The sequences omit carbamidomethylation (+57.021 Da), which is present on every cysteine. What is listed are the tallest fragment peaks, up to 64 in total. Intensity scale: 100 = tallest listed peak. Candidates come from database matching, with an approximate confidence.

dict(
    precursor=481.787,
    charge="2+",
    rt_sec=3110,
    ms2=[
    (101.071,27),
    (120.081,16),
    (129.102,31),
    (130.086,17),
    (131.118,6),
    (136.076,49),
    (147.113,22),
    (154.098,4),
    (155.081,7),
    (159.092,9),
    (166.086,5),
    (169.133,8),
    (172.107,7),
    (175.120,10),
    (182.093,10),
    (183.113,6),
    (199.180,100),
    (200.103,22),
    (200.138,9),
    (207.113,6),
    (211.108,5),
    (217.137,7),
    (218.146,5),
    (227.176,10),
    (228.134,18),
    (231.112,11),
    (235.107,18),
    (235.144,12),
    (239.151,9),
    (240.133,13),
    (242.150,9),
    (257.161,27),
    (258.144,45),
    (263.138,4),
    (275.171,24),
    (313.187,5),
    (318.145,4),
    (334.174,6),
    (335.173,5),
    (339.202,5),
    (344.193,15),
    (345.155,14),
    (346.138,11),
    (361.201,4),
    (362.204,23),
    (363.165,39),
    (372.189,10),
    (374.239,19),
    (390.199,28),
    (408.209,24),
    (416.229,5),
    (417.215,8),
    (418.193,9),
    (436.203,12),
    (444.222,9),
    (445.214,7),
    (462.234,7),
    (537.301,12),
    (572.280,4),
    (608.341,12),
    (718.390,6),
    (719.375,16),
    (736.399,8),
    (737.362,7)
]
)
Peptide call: LIQAYVQK
Confidence: firm, 99%
Modifications: none; Chemical formula: C45H75N11O12; Calculated monoisotopic mass: 961.5597 Da; Order not fixed by the main ion series: none
Annotated peaks: 101.071: immonium Q, 129.102: y1-H2O, 130.086: y1-NH3, 136.076: immonium Y, 147.113: y1, 199.180: a2, 227.176: b2, 257.161: y2-H2O, 258.144: y2-NH3, 275.171: y2, 313.187: int. IQA, 334.174: int. AYV, 363.165: int. QAY, 374.239: y3, 462.234: int. QAYV, 537.301: y4, 608.341: y5, 719.375: y6-NH3, 736.399: y6

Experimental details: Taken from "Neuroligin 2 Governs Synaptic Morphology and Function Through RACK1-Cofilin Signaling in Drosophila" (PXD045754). The analysed material came from Drosophila melanogaster. Sample conditions: extract: affinity pull-down. The sample was digested using trypsin. Fragmentation: HCD; instrument: Q Exactive.